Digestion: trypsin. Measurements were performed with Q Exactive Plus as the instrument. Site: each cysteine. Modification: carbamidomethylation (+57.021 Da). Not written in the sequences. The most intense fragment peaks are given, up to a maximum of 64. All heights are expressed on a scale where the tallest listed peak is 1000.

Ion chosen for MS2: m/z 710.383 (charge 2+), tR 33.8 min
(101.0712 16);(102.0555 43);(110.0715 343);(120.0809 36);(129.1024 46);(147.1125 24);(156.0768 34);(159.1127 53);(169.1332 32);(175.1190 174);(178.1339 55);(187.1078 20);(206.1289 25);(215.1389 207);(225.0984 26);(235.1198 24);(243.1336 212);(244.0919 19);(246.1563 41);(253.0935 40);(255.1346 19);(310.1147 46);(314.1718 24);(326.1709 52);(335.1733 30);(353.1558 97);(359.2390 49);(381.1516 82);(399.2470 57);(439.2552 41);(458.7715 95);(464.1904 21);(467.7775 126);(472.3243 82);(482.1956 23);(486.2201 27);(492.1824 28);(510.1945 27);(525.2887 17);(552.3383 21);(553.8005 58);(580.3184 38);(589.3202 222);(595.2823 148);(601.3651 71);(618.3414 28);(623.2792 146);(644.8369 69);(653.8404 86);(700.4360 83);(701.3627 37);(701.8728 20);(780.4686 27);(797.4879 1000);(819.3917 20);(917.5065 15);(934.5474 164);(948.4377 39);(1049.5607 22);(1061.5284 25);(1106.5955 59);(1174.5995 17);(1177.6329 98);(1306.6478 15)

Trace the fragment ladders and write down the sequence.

In neutral form, the 2+ precursor at m/z 710.383 has a mass of 1418.751 Da.

Series: y; read from: C-terminus; start: water plus a proton (19.018):
y1 175.1190: +156.1012 = R
y2 246.1563: +71.0373 = A
y3 359.2390: +113.0827 = L/I
y4 472.3243: +113.0853 = L/I
y5 601.3651: +129.0408 = E
y6 700.4360: +99.0709 = V
y7 797.4879: +97.0519 = P
y8 934.5474: +137.0595 = H
y10 1106.5955: +172.0481 = a gap that may be D + G (this step gives no order)
y11 1177.6329: +71.0374 = A
From the final y ion to the full peptide (MH+): 242.13 = a gap that may be E + L/I, or K + N (this step gives no order)

The b ions, taken from the N-terminus, build up from a proton (1.007):
b2 243.1336: +242.1263 = a gap that may be E + L/I, or K + N (this step gives no order)
b3 314.1718: +71.0382 = A
b5 486.2201: +172.0483 = a gap that may be D + G (this step gives no order)
b6 623.2792: +137.0591 = H
b8 819.3917: +196.1125 = a gap that may be P + V (this step gives no order)
b9 948.4377: +129.0460 = E
b10 1061.5284: +113.0907 = L/I
Gap from the last b ion to MH+ - H2O: 340.22 = an unassigned stretch

Partial sequence: {242.1263}A{172.0483}HPVELLAR. Each L may be isoleucine.

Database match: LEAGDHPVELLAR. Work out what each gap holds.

- LE: calculated 242.127, observed 242.1263
- GD: calculated 172.048, observed 172.0483
Whole peptide: calculated 1418.752 Da, measured 1418.751.

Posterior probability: 99%
Annotated peaks: 102.0555 (imm. E) | 110.0715 (imm. H) | 175.1190 (y1) | 215.1389 (a2) | 225.0984 (int DH-CO) | 235.1198 (int HP) | 243.1336 (b2) | 244.0919 (int AGD) | 246.1563 (y2) | 253.0935 (int DH) | 310.1147 (int GDH) | 314.1718 (b3) | 326.1709 (int PVE) | 359.2390 (y3) | 381.1516 (int AGDH) | 399.2470 (y7(2+)) | 439.2552 (int PVEL) | 458.7715 (y8-H2O(2+)) | 467.7775 (y8(2+)) | 472.3243 (y4) | 486.2201 (b5) | 525.2887 (y9(2+)) | 552.3383 (int PVELL) | 553.8005 (y10(2+)) | 580.3184 (y11-H2O(2+)) | 589.3202 (y11(2+)) | 595.2823 (a6) | 601.3651 (y5) | 623.2792 (b6) | 644.8369 (y12-H2O(2+)) | 653.8404 (y12(2+)) | 700.4360 (y6) | 701.8728 (p-NH3(2+)) | 780.4686 (y7-NH3) | 797.4879 (y7) | 819.3917 (b8) | 934.5474 (y8) | 948.4377 (b9) | 1061.5284 (b10) | 1106.5955 (y10) | 1177.6329 (y11)